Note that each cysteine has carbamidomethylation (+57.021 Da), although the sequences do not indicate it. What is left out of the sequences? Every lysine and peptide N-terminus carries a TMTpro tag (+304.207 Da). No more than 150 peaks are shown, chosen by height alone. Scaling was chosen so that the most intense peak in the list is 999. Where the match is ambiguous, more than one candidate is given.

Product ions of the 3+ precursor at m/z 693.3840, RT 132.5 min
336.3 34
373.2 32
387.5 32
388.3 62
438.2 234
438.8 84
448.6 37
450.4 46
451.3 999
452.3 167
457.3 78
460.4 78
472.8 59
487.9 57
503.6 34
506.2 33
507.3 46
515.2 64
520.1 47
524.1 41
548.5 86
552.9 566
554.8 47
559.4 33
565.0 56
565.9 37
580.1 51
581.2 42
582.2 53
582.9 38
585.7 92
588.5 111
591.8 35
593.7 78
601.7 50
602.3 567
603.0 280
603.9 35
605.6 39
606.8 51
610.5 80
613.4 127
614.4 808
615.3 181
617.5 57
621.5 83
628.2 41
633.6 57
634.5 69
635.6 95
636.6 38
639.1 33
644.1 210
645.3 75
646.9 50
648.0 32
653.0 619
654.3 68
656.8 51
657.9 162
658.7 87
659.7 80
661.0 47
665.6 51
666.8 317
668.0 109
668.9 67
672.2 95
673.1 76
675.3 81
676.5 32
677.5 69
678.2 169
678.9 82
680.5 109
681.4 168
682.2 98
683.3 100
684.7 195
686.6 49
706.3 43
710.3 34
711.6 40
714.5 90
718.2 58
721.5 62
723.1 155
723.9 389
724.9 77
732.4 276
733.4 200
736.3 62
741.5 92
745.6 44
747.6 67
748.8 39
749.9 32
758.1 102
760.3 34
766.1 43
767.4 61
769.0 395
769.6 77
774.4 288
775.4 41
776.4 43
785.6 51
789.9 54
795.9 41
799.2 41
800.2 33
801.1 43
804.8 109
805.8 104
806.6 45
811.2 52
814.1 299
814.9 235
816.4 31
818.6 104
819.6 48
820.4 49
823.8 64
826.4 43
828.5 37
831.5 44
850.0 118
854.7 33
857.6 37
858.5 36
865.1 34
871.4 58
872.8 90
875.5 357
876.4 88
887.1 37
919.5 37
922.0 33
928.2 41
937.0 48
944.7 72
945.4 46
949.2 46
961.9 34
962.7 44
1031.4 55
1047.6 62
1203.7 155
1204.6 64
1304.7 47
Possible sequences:
  ALSELTQGVTCYK [99%]
Modifications: only the fixed ones
Molecular formula: C79[13C]14H154N18[15N]4O28S
Theoretical neutral mass: 2077.1375 Da
Mass error: -3.5 ppm
Matched intensity: 36%
Cleavages seen: 8 of 12
From protein: Kinesin-like protein KIF20B (KIF20B, Q96Q89)
Neutral mass: 2077.130 Da
Matched peaks: y1 (451.3), y2 (614.4), b10++ (653.0), b9++ (602.3), b8++ (552.9), b11-H2O++ (723.9), y4 (875.5), y3 (774.4), y2 isotope (615.3), y1 isotope (452.3), b9 (1203.7), b5 (818.6), y4 isotope (876.4), a3 (548.5), b9 isotope (1204.6), b7 (1047.6), b5 isotope (819.6), b10 (1304.7), y3 isotope (775.4), b6 (919.5)

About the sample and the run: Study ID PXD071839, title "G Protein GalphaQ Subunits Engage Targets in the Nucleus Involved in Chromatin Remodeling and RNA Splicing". The sample analysed here came from Homo sapiens. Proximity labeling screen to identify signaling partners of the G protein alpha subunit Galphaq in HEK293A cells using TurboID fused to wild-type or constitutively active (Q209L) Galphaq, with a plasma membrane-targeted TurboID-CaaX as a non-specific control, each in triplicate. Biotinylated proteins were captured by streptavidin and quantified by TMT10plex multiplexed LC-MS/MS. Sample conditions: strain: HEK293A; material: cells; extract: streptavidin pulldown of biotinylated proteins; multiplexed conditions: Galphaq(Q209L)-TurboID, Galphaq(wild type)-TurboID, TurboID-CaaX control. Protease for the digest: trypsin. The fragmentation method was CID, and the measurements were made on Orbitrap Fusion. MS2 resolution: low (0.5 m/z tolerance).